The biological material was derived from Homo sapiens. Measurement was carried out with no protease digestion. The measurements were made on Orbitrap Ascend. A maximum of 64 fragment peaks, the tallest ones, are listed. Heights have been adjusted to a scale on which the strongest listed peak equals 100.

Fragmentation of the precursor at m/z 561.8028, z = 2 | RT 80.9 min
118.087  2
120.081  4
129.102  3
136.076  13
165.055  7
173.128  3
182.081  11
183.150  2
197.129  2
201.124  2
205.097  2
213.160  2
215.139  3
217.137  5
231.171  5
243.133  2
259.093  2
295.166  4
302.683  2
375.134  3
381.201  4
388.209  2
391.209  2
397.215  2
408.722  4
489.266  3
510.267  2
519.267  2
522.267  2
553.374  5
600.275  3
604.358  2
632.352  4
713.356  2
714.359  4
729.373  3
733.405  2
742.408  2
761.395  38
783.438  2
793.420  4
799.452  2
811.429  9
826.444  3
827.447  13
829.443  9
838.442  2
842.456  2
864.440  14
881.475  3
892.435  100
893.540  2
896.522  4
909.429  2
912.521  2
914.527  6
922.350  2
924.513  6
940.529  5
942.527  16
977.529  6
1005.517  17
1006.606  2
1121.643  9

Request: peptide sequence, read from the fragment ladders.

With m/z 561.8028 and charge 2+, the precursor has a neutral mass of 1121.591 Da.

The b series is read from the N-terminus and starts from a proton (1.007):
b? 391.209: +390.202 = a gap that this step does not resolve
b? 519.267: +128.058 = Q
b? 632.352: +113.085 = L/I
b? 761.395: +129.043 = E
b? 892.435: +131.040 = M
b? 1005.517: +113.082 = L/I
Delta mass, final b ion to full peptide (MH+ minus water): 99.07 = V

Combined: [gap 390.202]QLEMLV. These steps give only the mass of each gap. L = Leu or Ile.

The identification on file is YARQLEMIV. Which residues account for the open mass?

YAR accounts for the 390.202 gap (calc. 390.202).
The peptide's calculated mass is 1121.590 Da.

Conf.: confident
Marked peaks: 892.435 = b7 | 761.395 = b6 | 1005.517 = b8 | 864.440 = a7 | 136.076 = Imm-Y | 977.529 = a8 | 231.171 = y2 | 632.352 = b5 | 381.201 = b6^2 | 215.139 = int(LE-CO) | 604.358 = a5 | 733.405 = a6 | 391.209 = b3 | 213.160 = y2-H2O | 118.087 = y1 | 243.133 = int(LE) | 519.267 = b4